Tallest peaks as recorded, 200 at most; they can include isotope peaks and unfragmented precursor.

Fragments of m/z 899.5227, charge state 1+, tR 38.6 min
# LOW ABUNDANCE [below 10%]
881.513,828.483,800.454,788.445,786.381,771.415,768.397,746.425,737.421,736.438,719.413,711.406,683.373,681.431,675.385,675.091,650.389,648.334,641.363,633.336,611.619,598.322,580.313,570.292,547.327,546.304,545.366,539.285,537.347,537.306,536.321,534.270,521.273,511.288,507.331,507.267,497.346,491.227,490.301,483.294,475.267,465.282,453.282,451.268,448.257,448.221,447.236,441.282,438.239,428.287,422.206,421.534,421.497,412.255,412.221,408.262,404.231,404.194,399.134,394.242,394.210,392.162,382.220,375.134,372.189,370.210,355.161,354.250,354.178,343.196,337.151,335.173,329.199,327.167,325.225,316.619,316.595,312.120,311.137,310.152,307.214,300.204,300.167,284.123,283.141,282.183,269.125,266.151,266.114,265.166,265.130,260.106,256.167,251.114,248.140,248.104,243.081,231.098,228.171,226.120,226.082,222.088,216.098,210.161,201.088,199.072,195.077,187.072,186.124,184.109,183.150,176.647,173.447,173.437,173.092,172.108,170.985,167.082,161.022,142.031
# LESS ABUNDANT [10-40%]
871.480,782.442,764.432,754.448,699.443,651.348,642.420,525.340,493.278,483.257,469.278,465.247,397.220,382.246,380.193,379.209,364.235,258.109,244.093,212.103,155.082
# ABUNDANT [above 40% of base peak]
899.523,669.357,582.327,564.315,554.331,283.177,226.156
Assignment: AEGPKVSIV [0.99]
Mods: none | Matched intensity: 61% | Bond coverage: 8 of 8 | Protein: Biotin--protein ligase (HLCS, P50747) | Order taken from the database: none
Peaks accounted for: a2 = 173.092; b2 = 201.088; b3 = 258.109; int(EGP-H2O) = 266.114; int(GPK) = 283.177; int(EGP) = 284.123; int(PKV) = 325.225; a4 = 327.167; b4-H2O = 337.151; b4 = 355.161; int(GPKV) = 382.246; int(EGPK) = 412.221; int(PKVS) = 412.255; int(KVSI) = 428.287; b5-H2O = 465.247; b5 = 483.257; int(PKVSI) = 525.340; y5 = 545.366; a6 = 554.331; b6-H2O = 564.315; b6 = 582.327; a7 = 641.363; y6 = 642.420; b7-H2O = 651.348; b7 = 669.357; y7-H2O = 681.431; y7 = 699.443; a8 = 754.448; b8-H2O = 764.432; b8 = 782.442; y8 = 828.483; parent-H2O = 881.513; parent = 899.523

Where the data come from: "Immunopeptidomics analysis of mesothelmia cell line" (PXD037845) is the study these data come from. In terms of species, the sample is from Homo sapiens. Data were acquired on peptides that had not been treated with a protease. Measured on Orbitrap Fusion.